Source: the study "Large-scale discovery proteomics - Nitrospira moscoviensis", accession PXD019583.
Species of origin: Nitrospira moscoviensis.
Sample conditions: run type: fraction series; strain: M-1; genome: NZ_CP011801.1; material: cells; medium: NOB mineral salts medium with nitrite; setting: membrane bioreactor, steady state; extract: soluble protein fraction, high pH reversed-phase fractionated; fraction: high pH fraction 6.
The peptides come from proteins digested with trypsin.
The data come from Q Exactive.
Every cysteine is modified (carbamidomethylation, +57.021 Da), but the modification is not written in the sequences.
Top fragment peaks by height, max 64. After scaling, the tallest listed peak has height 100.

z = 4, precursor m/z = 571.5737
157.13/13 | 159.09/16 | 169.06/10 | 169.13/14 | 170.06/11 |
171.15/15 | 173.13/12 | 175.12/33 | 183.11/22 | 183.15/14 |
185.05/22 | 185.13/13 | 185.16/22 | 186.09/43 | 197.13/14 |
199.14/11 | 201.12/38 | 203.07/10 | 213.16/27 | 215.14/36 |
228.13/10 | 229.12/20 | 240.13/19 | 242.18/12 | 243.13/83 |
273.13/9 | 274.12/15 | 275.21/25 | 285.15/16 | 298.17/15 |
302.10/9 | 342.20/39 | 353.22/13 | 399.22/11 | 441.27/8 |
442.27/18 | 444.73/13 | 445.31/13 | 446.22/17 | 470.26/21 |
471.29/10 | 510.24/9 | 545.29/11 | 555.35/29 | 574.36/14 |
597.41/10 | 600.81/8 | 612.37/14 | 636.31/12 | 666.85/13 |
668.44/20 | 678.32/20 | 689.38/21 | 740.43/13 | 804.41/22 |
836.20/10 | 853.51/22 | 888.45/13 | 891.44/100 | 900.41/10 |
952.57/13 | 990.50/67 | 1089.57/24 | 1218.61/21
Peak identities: 275.21 y2 | 445.31 y4 | 574.36 y5 | 689.38 y6 | 804.41 y7 | 891.44 y8 | 446.22 y8++ | 990.50 y9 | 1089.57 y10 | 545.29 y10++ | 1218.61 y11 | 242.18 b2 | 555.35 b5 | 853.51 b8 | 952.57 b9 | 600.81 y11-H2O++ | 353.22 b3-H2O | 285.15 internal GQV | 302.10 internal DEG | 342.20 internal VLE | 441.27 internal VLEV | 442.27 internal KELA | 470.26 internal QVLE
First choice: IKELALGQVLEVVSDDEGIKK, 99%
PTMs: none | Calculated mass: 2282.2733 Da | Error: -3.3 ppm | Protein match: Putative Sulfurtransferase TusA (NITMOv2_4517, A0A0K2GIX5) | Observed mass: 2282.266 Da | Order not shown by the fragments: I1-K2, E3-A5, L6-Q8, G18-I19